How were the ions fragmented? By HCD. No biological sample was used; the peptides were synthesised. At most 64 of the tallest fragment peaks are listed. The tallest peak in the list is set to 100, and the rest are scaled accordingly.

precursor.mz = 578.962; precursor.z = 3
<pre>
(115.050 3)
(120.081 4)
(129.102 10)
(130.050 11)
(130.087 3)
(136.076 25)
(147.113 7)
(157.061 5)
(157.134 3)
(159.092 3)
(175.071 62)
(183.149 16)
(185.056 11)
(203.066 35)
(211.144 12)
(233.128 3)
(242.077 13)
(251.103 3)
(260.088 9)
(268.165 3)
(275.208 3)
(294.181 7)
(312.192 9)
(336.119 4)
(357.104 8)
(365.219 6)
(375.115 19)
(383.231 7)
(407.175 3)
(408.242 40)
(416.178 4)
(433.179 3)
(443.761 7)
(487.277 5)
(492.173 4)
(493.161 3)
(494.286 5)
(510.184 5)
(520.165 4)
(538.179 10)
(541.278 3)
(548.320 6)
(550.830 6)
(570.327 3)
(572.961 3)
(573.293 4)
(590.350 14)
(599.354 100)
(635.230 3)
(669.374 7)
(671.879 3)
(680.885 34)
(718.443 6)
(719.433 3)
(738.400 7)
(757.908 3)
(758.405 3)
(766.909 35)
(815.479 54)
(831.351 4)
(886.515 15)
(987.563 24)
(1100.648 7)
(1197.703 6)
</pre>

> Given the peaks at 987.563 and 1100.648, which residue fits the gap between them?
Taking the difference yields 113.085, in agreement with leucine or isoleucine (L/I), residue mass 113.084.

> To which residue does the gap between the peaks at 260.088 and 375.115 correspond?
The residue mass of aspartate (D) is 115.027, which matches the gap of 115.027.

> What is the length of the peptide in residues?
16 residues long.

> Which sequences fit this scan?
- DSGDYPLTAPGLSWKK (confident, 99%)

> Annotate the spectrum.
147.113 = y1, 275.208 = y2, 548.320 = y4, 815.479 = y7, 408.242 = y7²⁺, 886.515 = y8, 443.761 = y8²⁺, 987.563 = y9, 494.286 = y9²⁺, 1100.648 = y10, 550.830 = y10²⁺, 1197.703 = y11, 599.354 = y11²⁺, 680.885 = y12²⁺, 738.400 = y13²⁺, 766.909 = y14²⁺, 203.066 = b2, 260.088 = b3, 375.115 = b4, 538.179 = b5, 635.230 = b6, 129.102 = y1-H2O, 130.087 = y1-NH3, 590.350 = y11-H2O²⁺, 671.879 = y12-H2O²⁺, 757.908 = y14-H2O²⁺, 185.056 = b2-H2O, 242.077 = b3-H2O, 357.104 = b4-H2O, 520.165 = b5-H2O, 831.351 = b8-H2O, 175.071 = a2, 510.184 = a5, 572.961 = prec-H2O³⁺, 183.149 = int. PL-CO, 211.144 = int. PL, 268.165 = int. PGL, 294.181 = int. PLT-H2O, 312.192 = int. PLT, 336.119 = int. GDY, 383.231 = int. PLTA, 541.278 = int. PGLSW, 669.374 = int. PGLSWK, 136.076 = imm Y, 159.092 = imm W, 573.293 = prec-H2O³⁺ 13C, 758.405 = y14-H2O²⁺ 13C

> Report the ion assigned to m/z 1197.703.
The peak at m/z 1197.703 is assigned to y11, which represents the last 11 residues (PLTAPGLSWKK), charge 1+.

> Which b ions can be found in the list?
b2, b3, b4, b5 and b6.

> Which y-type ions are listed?
y1, y2, y4, y7, y8, y9, y10, y11, y12, y13 and y14.